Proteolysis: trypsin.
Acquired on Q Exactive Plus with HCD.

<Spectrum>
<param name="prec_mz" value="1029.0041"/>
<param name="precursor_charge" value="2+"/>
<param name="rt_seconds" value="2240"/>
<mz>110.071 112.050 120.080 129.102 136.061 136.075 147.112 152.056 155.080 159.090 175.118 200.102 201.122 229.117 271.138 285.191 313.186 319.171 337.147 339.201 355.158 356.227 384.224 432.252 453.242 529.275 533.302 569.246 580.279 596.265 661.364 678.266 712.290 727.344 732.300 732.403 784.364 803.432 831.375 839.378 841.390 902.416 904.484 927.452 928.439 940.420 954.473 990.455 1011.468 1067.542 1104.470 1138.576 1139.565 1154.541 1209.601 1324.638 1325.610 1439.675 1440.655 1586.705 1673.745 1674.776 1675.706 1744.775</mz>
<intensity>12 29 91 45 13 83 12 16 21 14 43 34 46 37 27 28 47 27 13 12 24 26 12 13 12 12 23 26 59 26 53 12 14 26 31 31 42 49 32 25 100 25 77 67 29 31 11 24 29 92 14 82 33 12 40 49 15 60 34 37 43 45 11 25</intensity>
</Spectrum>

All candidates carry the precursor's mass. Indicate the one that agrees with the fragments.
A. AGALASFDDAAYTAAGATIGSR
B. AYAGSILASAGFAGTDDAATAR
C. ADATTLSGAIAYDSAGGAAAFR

Pick A, AGALASFDDAAYTAAGATIGSR. Matching the b and y ions to the spectrum gives 19 for A, 1 for B and 1 for C.

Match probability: 0.99
What each peak is: 1067.542: y11 | 120.080: imm F | 136.075: imm Y | 1138.576: y12 | 904.484: y10 | 1439.675: y15 | 661.364: y7 | 803.432: y9 | 1324.638: y14 | 313.186: b4 | 1673.745: y17 | 175.118: y1 | 1209.601: y13 | 200.102: b3 | 732.403: y8 | 285.191: a4 | 319.171: y3 | 271.138: internal AAGA | 356.227: a5 | 990.455: b11 | 533.302: y5 | 1325.610: b14 | 432.252: y4 | 453.242: b6-H2O | 384.224: b5